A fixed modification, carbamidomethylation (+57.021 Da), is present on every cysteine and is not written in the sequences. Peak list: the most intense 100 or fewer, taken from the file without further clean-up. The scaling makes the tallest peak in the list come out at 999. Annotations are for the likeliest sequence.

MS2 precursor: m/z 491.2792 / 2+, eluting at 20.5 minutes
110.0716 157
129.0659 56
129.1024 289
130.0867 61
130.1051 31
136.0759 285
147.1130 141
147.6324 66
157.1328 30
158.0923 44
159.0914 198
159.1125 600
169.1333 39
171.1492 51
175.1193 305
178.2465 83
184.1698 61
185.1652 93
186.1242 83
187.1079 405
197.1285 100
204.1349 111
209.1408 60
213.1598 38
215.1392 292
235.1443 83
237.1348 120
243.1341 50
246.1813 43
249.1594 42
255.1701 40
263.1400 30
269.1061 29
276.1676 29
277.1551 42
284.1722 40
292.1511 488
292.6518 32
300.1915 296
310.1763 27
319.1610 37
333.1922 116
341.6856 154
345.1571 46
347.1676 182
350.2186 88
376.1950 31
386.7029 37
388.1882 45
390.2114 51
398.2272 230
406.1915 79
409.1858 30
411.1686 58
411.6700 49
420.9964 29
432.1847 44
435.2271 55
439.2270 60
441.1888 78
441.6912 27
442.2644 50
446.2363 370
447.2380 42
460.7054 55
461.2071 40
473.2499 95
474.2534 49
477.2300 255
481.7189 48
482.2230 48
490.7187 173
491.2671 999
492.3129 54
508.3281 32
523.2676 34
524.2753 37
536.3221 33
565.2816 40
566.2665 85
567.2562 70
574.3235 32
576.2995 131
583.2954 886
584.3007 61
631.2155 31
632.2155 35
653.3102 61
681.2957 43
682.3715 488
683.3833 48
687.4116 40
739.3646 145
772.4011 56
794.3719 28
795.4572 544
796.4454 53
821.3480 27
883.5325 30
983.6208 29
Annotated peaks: y1+ 175.1193, y3+ 347.1676, y4+ 446.2363, y5+ 583.2954, y5++ 292.1511, y6++ 341.6856, y7++ 398.2272, b2+ 187.1079, b3+ 300.1915, b5+ 536.3221, y1-NH3+ 158.0923, y5-H2O+ 565.2816, y5-NH3+ 566.2665, a2+ 159.1125, a5+ 508.3281, internal VL-CO 185.1652, internal VH-CO 209.1408, internal VL 213.1598, internal VH 237.1348, internal LVH 350.2186, internal HVGD 409.1858, imm. H 110.0716, y5++ isotope 292.6518, y4+ isotope 447.2380, y5+ isotope 584.3007
Assignment: SVLVHVGDR
Match confidence: firm
Close rivals: none close
Modifications: none | Chemical formula: C42H72N14O13 | Error: +3.6 ppm | Measured neutral mass: 980.544 Da | Residues whose order the peaks leave open: S1-V2, G7-D8
Likely co-fragmented peptide: EIYVASDGK, 2+, precursor 491.25. Ions: y1+ 147.1130, y2+ 204.1349, b2+ 243.1341, y3+ 319.1610, y4+ 406.1915, y5+ 477.2300, b5+ 576.2995, y7+ 739.3646

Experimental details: The sample is from Moorella thermoacetica ATCC 39073. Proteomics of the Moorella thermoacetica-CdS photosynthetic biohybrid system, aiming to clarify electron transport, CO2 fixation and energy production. Experimental condition: strain: ATCC 39073. enzyme=trypsin. Instrument = Orbitrap Fusion Lumos; fragmentation = HCD.